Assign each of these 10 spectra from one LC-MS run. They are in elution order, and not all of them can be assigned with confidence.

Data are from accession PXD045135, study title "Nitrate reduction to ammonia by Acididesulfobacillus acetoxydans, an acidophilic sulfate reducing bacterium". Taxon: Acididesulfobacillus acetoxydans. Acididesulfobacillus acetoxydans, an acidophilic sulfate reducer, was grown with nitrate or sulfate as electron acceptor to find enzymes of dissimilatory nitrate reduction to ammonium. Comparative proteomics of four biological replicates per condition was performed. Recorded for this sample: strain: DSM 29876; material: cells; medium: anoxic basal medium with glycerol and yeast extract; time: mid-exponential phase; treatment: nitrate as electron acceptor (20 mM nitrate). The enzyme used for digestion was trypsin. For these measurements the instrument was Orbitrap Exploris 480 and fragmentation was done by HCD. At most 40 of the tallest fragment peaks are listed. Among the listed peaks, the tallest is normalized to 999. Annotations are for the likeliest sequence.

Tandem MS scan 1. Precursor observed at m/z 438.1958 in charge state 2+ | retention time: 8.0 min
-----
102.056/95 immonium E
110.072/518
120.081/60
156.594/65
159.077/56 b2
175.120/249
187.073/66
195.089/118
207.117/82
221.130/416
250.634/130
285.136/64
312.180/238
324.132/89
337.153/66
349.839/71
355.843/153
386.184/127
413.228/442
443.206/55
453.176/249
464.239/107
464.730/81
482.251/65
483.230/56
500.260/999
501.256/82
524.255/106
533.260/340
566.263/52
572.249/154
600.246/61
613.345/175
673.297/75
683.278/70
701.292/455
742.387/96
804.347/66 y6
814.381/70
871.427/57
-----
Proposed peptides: {"ASDEYYK": "90%"}
Further peaks fit a co-eluting peptide: TFHGEELSTHR, charge 3, m/z 438.55; its peaks: 175.120 -> y1, 312.180 -> y2, 386.184 -> b3, 413.228 -> y3, 443.206 -> b4, 500.260 -> y4, 572.249 -> b5, 613.345 -> y5, 701.292 -> b6, 742.387 -> y6, 871.427 -> y7

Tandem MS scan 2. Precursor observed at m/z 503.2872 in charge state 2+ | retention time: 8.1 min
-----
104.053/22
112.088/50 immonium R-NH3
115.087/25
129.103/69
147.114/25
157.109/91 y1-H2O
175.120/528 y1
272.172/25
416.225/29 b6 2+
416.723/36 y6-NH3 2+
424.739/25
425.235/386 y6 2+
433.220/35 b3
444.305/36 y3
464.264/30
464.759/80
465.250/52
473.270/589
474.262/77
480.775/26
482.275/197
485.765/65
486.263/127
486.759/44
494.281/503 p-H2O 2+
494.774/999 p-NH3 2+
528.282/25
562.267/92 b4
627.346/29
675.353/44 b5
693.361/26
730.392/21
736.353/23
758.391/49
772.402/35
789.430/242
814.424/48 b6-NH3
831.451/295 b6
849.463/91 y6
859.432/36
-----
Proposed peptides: {"RFEELRR": "90%"}
Further peaks fit a co-eluting peptide: RIEEVMTK, charge 2, m/z 503.28; its peaks: 147.114 -> y1, 528.282 -> b4, 627.346 -> b5, 736.353 -> y6, 758.391 -> b6

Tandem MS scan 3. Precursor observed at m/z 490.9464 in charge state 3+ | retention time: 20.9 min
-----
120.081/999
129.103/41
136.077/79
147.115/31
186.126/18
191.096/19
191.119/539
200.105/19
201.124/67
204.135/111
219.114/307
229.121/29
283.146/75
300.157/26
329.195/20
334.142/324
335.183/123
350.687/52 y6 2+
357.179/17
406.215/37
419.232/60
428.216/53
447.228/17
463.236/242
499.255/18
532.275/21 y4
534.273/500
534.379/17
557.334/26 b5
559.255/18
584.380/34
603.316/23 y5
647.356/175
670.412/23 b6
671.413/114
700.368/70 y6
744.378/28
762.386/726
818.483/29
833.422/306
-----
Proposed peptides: {"KSDLILTPAEVER": "90%"}
Further peaks fit a co-eluting peptide: FADIAGAMGK, charge 2, m/z 490.75; its peaks: 147.115 -> y1, 204.135 -> y2, 219.114 -> b2, 334.142 -> b3, 406.215 -> y4, 447.228 -> b4, 463.236 -> y5, 534.273 -> y6, 647.356 -> y7, 762.386 -> y8, 833.422 -> y9

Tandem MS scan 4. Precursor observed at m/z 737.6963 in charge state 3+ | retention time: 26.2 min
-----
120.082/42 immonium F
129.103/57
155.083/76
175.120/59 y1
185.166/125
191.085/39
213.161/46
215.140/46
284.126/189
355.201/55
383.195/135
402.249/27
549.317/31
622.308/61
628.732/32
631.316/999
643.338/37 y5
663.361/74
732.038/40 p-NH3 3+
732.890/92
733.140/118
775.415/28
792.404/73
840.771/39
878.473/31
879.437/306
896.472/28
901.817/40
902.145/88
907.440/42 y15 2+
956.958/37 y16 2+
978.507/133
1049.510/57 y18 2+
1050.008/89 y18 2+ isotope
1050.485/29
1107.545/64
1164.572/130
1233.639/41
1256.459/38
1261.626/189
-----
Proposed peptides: {"IGQVFRDQFGTGFDHTVMR": "90%"}
Further peaks fit a co-eluting peptide: LVPGEVSENFNIR, charge 2, m/z 737.39; its peaks: 213.161 -> b2, 402.249 -> y3, 549.317 -> y4, 663.361 -> y5, 792.404 -> y6, 879.437 -> y7, 978.507 -> y8, 1107.545 -> y9, 1164.572 -> y10, 1261.626 -> y11

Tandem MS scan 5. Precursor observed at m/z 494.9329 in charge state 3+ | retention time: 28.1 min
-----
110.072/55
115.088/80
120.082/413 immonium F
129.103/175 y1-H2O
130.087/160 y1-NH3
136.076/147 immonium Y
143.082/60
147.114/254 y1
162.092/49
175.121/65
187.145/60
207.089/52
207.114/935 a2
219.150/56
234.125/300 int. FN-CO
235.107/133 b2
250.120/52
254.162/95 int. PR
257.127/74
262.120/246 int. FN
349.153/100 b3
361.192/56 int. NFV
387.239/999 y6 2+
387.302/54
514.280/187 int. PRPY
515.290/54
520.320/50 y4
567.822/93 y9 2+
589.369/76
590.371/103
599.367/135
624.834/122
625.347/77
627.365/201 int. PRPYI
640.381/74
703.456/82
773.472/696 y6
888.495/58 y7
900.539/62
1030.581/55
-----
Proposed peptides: {"SFNFVDPRPYIK": "99%"}

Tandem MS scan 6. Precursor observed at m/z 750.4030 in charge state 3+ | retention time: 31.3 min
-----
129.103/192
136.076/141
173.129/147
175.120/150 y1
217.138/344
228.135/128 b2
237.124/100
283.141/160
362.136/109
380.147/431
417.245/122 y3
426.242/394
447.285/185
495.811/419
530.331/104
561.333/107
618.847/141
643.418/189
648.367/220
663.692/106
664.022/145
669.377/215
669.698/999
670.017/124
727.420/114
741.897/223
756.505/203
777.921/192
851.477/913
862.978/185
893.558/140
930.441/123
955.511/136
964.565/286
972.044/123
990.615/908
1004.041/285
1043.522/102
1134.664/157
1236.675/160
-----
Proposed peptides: {"VQVINSLEPSIHALSDEELR": "60%"}

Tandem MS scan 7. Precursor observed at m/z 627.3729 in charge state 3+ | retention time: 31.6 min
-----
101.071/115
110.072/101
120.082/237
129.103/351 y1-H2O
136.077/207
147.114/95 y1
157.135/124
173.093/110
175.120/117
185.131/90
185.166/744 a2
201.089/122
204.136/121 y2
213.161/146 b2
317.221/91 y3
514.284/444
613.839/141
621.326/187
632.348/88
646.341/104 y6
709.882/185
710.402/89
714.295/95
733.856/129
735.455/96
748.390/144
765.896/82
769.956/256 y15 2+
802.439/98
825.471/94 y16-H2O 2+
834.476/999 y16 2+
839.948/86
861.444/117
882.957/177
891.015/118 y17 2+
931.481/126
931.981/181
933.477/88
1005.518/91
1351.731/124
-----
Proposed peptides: {"VIEAVRPLGLSVEAELGK": "90%"}

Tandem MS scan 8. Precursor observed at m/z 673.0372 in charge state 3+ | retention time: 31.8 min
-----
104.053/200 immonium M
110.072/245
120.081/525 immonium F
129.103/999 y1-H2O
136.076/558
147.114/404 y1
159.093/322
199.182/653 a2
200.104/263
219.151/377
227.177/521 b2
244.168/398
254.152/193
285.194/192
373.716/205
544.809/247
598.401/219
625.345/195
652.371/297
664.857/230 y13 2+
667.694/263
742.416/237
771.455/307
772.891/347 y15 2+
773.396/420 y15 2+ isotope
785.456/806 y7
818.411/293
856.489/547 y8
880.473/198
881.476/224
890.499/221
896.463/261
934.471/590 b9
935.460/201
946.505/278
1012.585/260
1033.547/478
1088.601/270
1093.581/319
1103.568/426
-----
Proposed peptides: {"LLFVTDGGMNIAPDLGQKK": "90%"}

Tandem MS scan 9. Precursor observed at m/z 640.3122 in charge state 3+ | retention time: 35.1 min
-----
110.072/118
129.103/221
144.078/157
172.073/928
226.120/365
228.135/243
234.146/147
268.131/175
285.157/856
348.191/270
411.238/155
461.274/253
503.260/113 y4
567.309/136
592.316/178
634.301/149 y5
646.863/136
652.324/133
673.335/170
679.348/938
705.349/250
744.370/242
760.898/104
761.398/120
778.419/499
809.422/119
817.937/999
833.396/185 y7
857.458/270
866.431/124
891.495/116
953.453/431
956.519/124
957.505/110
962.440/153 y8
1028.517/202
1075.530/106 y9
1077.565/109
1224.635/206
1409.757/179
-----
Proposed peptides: {"QGSNSAWLLEQAMQEAR": "90%"}
Further peaks fit a co-eluting peptide: NGLPQGKFDALVSMLNSK, charge 3, m/z 640.35; its peaks: 172.073 -> b2, 234.146 -> y2, 285.157 -> b3, 348.191 -> y3, 461.274 -> y4, 592.316 -> y5, 679.348 -> y6, 778.419 -> y7, 891.495 -> y8, 1028.517 -> b10, 1077.565 -> y10, 1224.635 -> y11, 1409.757 -> y13

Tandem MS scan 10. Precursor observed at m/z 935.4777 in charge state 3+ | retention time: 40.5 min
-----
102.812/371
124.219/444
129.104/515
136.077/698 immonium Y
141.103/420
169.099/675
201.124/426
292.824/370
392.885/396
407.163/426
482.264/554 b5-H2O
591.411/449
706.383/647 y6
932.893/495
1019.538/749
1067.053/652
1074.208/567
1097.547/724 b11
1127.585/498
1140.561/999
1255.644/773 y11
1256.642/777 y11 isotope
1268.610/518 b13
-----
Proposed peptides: {"VDALTITDNPGGNPAISADYLGM(+15.99)EILK": "60%"}